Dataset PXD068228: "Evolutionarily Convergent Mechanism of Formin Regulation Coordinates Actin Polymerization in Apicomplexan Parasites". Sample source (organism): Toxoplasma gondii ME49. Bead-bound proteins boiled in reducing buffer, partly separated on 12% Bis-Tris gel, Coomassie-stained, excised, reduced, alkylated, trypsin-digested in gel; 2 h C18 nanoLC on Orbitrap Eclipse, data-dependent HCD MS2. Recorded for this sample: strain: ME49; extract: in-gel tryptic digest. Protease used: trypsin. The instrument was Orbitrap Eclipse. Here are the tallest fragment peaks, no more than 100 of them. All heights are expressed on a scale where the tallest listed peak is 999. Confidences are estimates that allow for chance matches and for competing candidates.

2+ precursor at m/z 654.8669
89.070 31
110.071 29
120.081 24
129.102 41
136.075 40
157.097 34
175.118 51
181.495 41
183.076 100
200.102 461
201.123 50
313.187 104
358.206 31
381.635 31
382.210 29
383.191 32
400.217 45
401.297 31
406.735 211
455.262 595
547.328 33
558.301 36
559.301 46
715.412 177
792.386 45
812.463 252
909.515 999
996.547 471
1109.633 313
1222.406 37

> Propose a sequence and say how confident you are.
1. AQLSPPPASVVSR 99%

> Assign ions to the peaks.
y1 = 175.118; b2-NH3 = 183.076; b2 = 200.102; int. LS = 201.123; b3 = 313.187; y7++ = 358.206; b4-H2O = 382.210; b4-NH3 = 383.191; b4 = 400.217; y8++ = 406.735; y9++ = 455.262; y7 = 715.412; y8 = 812.463; y9 = 909.515; y10 = 996.547; y11 = 1109.633

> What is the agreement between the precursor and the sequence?
The deviation from the calculated m/z of 654.8672 is -0.4 ppm.

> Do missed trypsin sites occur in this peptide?
No, none.

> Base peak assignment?
That peak, m/z 909.515, is y9: the last 9 residues (PPPASVVSR), charge 1+.